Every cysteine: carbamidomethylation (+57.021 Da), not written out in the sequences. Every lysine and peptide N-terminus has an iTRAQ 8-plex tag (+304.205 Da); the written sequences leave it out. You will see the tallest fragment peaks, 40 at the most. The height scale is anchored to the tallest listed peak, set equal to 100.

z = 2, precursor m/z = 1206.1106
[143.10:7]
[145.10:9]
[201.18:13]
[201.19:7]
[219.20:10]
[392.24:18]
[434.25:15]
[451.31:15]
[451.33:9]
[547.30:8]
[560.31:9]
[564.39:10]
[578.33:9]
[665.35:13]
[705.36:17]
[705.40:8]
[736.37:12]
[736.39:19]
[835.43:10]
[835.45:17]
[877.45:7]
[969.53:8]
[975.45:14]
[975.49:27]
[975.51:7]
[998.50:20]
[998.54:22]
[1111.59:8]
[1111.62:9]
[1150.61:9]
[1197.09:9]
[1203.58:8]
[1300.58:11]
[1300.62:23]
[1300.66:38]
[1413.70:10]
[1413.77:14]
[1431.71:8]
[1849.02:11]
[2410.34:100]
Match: SWSAVYIPLDNVGMWNVR
P(correct): 99%
Close rivals: -
Mods: only the fixed ones; Bond coverage: 10 of 17; Neutral mass: 2410.207 Da; Stretches of unproven order: L9-D10, N11-G13, M14-R18
Annotated peaks: y11 1300.66; y8 975.49; b6 998.54; b4 736.39; b1 392.24; y5 705.36; b5 835.45; b3 665.35; b7 1111.62; b2-H2O 560.31; b2 578.33; y10 1203.58

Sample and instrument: Source species: Arachis hypogaea. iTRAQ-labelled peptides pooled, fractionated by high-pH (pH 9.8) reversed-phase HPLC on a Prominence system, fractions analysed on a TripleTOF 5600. Recorded for this sample: run type: fraction series; material: shell; extract: high-pH reversed-phase peptide fraction; itraq channels: mixed treatment conditions. The protein sample was treated with trypsin for digestion. Acquisition instrument: TripleTOF 5600.